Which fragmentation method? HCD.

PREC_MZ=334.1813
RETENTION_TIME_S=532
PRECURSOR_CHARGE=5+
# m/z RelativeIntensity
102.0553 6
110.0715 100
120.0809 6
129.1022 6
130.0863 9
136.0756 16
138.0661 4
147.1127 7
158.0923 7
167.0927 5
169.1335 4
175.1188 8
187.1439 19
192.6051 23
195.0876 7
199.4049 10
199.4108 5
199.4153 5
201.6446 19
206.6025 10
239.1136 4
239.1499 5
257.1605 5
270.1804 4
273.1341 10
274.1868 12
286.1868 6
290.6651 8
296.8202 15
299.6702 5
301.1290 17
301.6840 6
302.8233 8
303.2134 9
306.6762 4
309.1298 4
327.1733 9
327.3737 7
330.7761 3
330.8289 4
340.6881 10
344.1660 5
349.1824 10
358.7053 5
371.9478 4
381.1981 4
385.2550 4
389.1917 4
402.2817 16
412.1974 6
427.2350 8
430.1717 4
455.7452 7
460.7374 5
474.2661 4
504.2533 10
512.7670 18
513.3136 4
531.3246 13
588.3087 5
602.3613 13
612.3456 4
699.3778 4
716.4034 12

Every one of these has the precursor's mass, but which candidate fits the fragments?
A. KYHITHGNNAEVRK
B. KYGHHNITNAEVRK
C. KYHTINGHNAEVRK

Candidate C.

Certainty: 99%
Fragment assignments: 102.0553 imm. E, 110.0715 imm. H, 129.1022 y1-H2O, 130.0863 y1-NH3, 136.0756 imm. Y, 147.1127 y1, 167.0927 int(GH-CO), 195.0876 int(GH), 201.6446 y3^2, 206.6025 b3-NH3^2, 239.1136 int(HT), 257.1605 y4-H2O^2, 273.1341 int(YH-CO), 286.1868 y2-NH3, 301.1290 int(YH), 301.6840 y5^2, 303.2134 y2, 309.1298 int(NGH), 330.7761 parent-NH3^5, 358.7053 y6^2, 385.2550 y3-NH3, 402.2817 y3, 412.1974 b3-NH3, 427.2350 y7^2, 455.7452 y8^2, 504.2533 y9-NH3^2, 512.7670 y9^2, 513.3136 y4-H2O, 531.3246 y4, 602.3613 y5, 699.3778 y6-NH3, 716.4034 y6